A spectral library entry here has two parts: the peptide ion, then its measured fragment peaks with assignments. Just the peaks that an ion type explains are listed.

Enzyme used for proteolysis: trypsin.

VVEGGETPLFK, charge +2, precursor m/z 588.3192
120.081 5 immonium F
129.102 5 y1-H2O
130.087 5 y1-NH3
147.113 7 y1
169.061 3 int(EG-H2O)
171.149 100 a2
183.149 5 int(PL-CO)
187.072 6 int(EG)
199.144 34 b2
201.124 9 int(VE-CO)
211.144 10 int(PL)
229.118 6 int(VE)
244.093 2 int(EGG)
270.108 2 int(GET-H2O)
276.170 3 y2-H2O
286.141 2 int(VEG)
288.120 2 int(GET)
294.182 20 y2
312.192 2 int(TPL)
345.143 2 int(GGET)
358.213 7 int(PLF)
407.265 2 y3
486.305 1 y4-H2O
504.318 49 y4
605.366 11 y5
734.409 2 y6
791.434 5 y7
830.444 2 y8-H2O
848.451 19 y8
959.480 7 y9-H2O
977.494 25 y9
Estimated probability: 99%

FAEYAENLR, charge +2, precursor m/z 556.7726
120.081 100 immonium F
136.076 26 immonium Y
158.092 13 y1-NH3
173.093 9 int(AE-CO)
175.119 36 y1
191.118 42 a2
200.139 4 int(NL-CO)
201.087 7 int(AE)
219.113 29 b2
228.135 11 int(NL)
271.177 6 y2-NH3
288.205 5 y2
348.156 7 b3
402.247 9 y3
531.288 10 y4
602.329 28 y5
765.387 31 y6
894.432 27 y7
965.462 18 y8
Estimated probability: 99%

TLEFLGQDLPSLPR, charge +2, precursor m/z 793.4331
120.081 47 immonium F
143.118 5 int(LG-CO)
171.113 7 int(LG)
173.129 7 int(SL-CO)
175.119 19 y1
183.149 6 int(LP-CO)
187.144 100 a2
197.129 9 b2-H2O
201.124 8 int(SL)
211.145 4 int(LP)
215.139 76 b2
233.165 9 int(FL-CO)
243.135 8 int(LE)
249.123 15 int(EF-CO)
255.145 11 y2-NH3
259.109 4 int(EF-H2O)
261.160 8 int(FL)
272.172 43 y2
277.117 13 int(EF)
326.172 4 b3-H2O
344.181 50 b3
372.191 4 int(LEF-H2O)
385.253 3 y3
390.202 6 int(LEF)
414.196 4 int(LGQD)
463.257 6 y8++
472.290 5 y4
473.238 5 b4-H2O
491.250 14 b4
569.341 72 y5
682.424 64 y6
797.451 21 y7
925.505 16 y8
965.504 7 y9-NH3
982.531 97 y9
1095.617 32 y10
1242.683 24 y11
1371.724 11 y12
Estimated probability: 99%

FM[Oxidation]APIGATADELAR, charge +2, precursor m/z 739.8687
120.081 100 immonium F
141.102 7 int(AP-CO)
143.118 12 int(IG-CO)
158.092 8 y1-NH3
159.076 6 int(AD-CO)
169.097 11 int(AP)
171.114 9 int(IG)
175.119 45 y1
183.149 30 int(PI-CO)
187.071 6 int(AD)
211.145 6 int(PI)
231.113 15 b2-CH4SO
268.165 8 int(PIG)
295.111 58 b2
302.150 14 b3-CH4SO
339.203 4 int(APIG)
348.136 5 b3-H2O
359.241 8 y3
366.147 19 b3
488.283 20 y4
557.301 10 y11++
603.306 4 y5
674.345 8 y6
775.397 16 y7
846.433 11 y8
903.454 55 y9
1016.536 16 y10
1096.570 4 y11-NH3
1113.590 67 y11
1184.626 37 y12
Estimated probability: 99%

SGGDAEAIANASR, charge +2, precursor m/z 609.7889
131.081 7 int(AS-CO)
145.061 32 b2
158.092 16 y1-NH3
159.077 26 int(AS)
175.119 50 y1
184.072 7 b3-H2O
186.087 10 int(AN)
187.071 9 int(DA)
201.087 16 int(AE)
202.082 29 b3
230.077 14 int(GGD)
244.093 8 int(GDA)
245.124 7 y2-NH3
262.151 11 y2
272.125 7 int(AEA)
299.098 10 b4-H2O
301.115 8 int(GGDA)
317.109 34 b4
333.188 9 y3
370.136 15 b5-H2O
388.147 15 b5
447.230 19 y4
499.177 10 b6-H2O
518.268 72 y5
631.352 60 y6
702.389 100 y7
813.417 8 y8-H2O
831.431 61 y8
902.468 31 y9
1017.495 9 y10
Estimated probability: 99%

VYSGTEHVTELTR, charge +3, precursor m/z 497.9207
131.081 4 int(GT-CO)
136.076 100 immonium Y
158.091 5 y1-NH3
159.077 4 int(GT)
175.119 38 y1
209.140 7 int(HV-CO)
228.097 4 int(SGT-H2O)
235.144 34 a2
237.136 6 int(HV)
246.107 4 int(SGT)
263.138 6 b2
267.108 4 int(EH)
276.167 5 y2
389.251 7 y3
428.238 13 y7++
518.295 5 y4
571.795 6 y10++
606.303 6 y11-H2O++
615.310 19 y11++
619.341 32 y5
696.840 7 y12++
697.340 7 y12++ M+1
718.409 26 y6
855.468 15 y7
984.508 4 y8
Estimated probability: 99%